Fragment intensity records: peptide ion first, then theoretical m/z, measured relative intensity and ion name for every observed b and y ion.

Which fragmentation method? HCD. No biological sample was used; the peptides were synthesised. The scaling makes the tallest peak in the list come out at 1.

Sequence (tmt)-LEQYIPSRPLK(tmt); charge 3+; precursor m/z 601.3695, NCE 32
[293.710, 0.09] (y3++)
[343.254, 0.24] (b1)
[371.760, 0.04] (y4++)
[376.276, 0.30] (y1)
[463.803, 0.25] (y6++)
[472.297, 0.28] (b2)
[489.360, 0.10] (y2)
[520.345, 0.10] (y7++)
[586.413, 1.00] (y3)
[600.355, 0.45] (b3)
[601.877, 0.50] (y8++)
[608.848, 0.75] (b8++)
[665.906, 0.41] (y9++)
[713.916, 0.12] (b10++)
[730.427, 0.55] (y10++)
[763.419, 0.66] (b4)
[876.503, 0.61] (b5)
[926.598, 0.27] (y6)
[1039.682, 0.03] (y7)
[1060.588, 0.03] (b7)

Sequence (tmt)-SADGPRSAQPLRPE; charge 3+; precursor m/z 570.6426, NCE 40
[245.113, 0.23] (y2)
[317.202, 0.07] (b1)
[388.239, 0.10] (b2)
[407.224, 0.06] (b6++)
[486.259, 0.04] (b8++)
[503.266, 0.76] (b3)
[550.288, 0.28] (b9++)
[560.288, 0.15] (b4)
[598.815, 0.05] (b10++)
[604.331, 1.00] (y11++)
[611.351, 0.32] (y5)
[655.357, 0.05] (b11++)
[739.410, 0.07] (y6)
[810.447, 0.09] (y7)
[897.479, 0.13] (y8)

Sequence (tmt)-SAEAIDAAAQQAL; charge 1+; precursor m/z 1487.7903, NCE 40
[132.102, 0.02] (y1)
[203.139, 0.01] (y2)
[317.202, 0.32] (b1)
[388.239, 0.31] (b2)
[517.282, 1.00] (b3)
[588.319, 0.63] (b4)
[701.403, 0.17] (b5)
[816.430, 0.89] (b6)
[887.467, 0.24] (b7)
[958.504, 0.10] (b8)
[1029.541, 0.03] (b9)